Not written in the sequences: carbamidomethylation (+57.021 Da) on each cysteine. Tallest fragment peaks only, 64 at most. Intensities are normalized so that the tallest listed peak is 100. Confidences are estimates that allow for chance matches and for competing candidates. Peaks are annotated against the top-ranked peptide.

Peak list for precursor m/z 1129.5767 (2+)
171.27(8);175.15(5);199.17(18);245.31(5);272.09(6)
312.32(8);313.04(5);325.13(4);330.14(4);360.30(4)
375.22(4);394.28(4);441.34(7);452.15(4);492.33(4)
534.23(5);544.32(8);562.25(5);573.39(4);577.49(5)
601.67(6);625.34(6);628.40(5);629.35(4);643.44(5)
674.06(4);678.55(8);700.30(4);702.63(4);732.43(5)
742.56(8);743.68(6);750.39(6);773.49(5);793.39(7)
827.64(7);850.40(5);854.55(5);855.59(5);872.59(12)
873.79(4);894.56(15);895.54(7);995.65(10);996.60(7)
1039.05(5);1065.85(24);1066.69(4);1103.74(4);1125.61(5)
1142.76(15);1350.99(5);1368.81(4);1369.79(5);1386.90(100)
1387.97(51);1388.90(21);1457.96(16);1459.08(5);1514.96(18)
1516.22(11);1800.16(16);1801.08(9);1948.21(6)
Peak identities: y1 +R 175.15, y5 577.49, y6 +T 678.55, y7 +D 793.39, y8 +T 894.56, y9 +T 995.65, y10 +F 1142.76, y12 +PF 1386.90, y13 +A 1457.96, y14 +G 1514.96, y18 1800.16, b2 +VV 199.17, b3 +I 312.32, b6 +FGG 573.39, b10 872.59, y10-NH3 1125.61, y12-H2O 1368.81, y12-NH3 1369.79, b4-H2O 441.34, b10-H2O 854.55, b10-NH3 855.59, a2 171.27, a9 773.49, y8 M+1 895.54, y9 M+1 996.60, y12 M+1 1387.97, y13 M+1 1459.08, y18 M+1 1801.08
Putative IDs:
- VVIFGGGNGAPFFTTDTTSTLR, 99%
Modifications: none
Share of listed intensity explained: 63%
Bonds covered: 14 of 21
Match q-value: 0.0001
Protein's organism: Deinococcus radiodurans
Residues the ladder does not order: G7-N8, P11-F12, T18-L21

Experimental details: Proteins were digested with trypsin. Peptide fragmentation: HCD. Expect fragment mass errors of up to 0.5 m/z.